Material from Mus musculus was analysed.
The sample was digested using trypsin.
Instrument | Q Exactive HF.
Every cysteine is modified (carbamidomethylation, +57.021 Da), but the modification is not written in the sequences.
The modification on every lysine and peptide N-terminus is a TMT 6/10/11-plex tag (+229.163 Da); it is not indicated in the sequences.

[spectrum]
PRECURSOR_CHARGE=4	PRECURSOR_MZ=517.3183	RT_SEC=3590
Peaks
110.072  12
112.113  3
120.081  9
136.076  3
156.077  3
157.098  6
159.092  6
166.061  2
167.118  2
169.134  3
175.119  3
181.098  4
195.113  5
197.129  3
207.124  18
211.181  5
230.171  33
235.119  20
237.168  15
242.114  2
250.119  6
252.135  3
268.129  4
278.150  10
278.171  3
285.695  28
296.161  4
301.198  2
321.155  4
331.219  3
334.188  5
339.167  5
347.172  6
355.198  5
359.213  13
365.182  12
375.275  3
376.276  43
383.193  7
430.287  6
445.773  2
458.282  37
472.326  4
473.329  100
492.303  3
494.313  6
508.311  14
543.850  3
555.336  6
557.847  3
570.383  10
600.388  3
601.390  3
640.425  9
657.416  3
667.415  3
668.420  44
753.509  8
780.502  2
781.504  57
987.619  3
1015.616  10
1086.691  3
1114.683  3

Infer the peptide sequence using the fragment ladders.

The neutral mass calculated from the precursor m/z 517.3183 and charge 4+ is 2065.244 Da.

Here is the y series, read from the C-terminus and starting from water plus a proton (19.018):
y1 376.276: +357.258 = K(+229.16)
y2 473.329: +97.053 = P
y3 570.383: +97.054 = P
y4 657.416: +87.033 = S
From the final y ion to the full peptide (MH+): 1408.84 = an unassigned stretch

b ladder (N-terminus first), start = proton (1.007):
b1 359.213: +358.206 = E with the terminal +229.16
b2 458.282: +99.069 = V
b3 555.336: +97.054 = P
b4 668.420: +113.084 = L/I
b5 781.504: +113.084 = L/I
b7 1015.616: +234.112 = perhaps A + Y, or F + S, or H + P (order unknown)
b8 1114.683: +99.067 = V

Joining the ladders at b 1114.683 and y 657.416: 295.16 = an unassigned stretch

So far the sequence reads EVPLL[234.112 Da]V[295.16 Da]SPPK, with masses in place of the unread parts. L = Leu or Ile.

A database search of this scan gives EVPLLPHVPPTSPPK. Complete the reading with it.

PH accounts for the 234.112 gap (calc. 234.112).
PPT accounts for the 295.16 gap (calc. 295.153).
Whole peptide: calculated 2065.234 Da, measured 2065.244.

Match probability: 0.99
Peak labels:
473.329	y2
781.504	b5
668.420	b4
376.276	y1
458.282	b2
230.171	whole tag
285.695	y3^2
235.119	int. PH
207.124	int. PH-CO
237.168	y2^2
508.311	b7^2
359.213	b1
110.072	imm(H)
570.383	y3
1015.616	b7
278.150	int. PPT-H2O
640.425	a4
753.509	a5
383.193	int. PPTS
430.287	a2
555.336	b3
195.113	int. PP
334.188	int. PHV
296.161	int. PPT
1086.691	a8
197.129	int. VP
657.416	y4
557.847	b8^2
169.134	int. VP-CO
331.219	a1
987.619	a7
1114.683	b8
167.118	int. PP-CO